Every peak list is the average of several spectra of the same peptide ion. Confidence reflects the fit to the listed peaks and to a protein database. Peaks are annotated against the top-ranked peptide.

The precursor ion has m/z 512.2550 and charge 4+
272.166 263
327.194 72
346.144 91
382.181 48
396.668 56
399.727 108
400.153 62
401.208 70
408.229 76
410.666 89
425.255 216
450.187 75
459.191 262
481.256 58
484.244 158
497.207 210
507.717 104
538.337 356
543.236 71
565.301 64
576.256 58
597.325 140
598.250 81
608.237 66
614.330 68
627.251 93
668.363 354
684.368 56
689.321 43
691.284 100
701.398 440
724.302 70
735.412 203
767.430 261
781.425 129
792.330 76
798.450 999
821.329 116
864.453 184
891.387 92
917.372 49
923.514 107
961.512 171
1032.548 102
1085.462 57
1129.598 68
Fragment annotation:
y3 +HIR: 425.255
y4 +L: 538.337
y5 +Y: 701.398
y6 +P: 798.450
y6++: 399.727
y7 +Y: 961.512
y7++: 481.256
y8 +A: 1032.548
y9 +P: 1129.598
y9++: 565.301
b5: 576.256
b6 +D: 691.284
b6++: 346.144
b7++ +E: 410.666
b8 +P: 917.372
b8++: 459.191
b9++ +P: 507.717
b10 +A: 1085.462
b10++: 543.236
y3-NH3: 408.229
y5-NH3: 684.368
y6-NH3: 781.425
b8-H2O++: 450.187
int. PHF: 382.181
int. HFD: 400.153
int. PHFD: 497.207
int. PPAYPY: 689.321
Top candidate: GHPHFDEPPAYPYLHIR (confident)
Modified residues: none; Chemical formula: C97H132N26O24; Calculated mass: 2044.9908 Da

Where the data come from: Species sampled: Zea mays. MS/MS fragmentation: CID.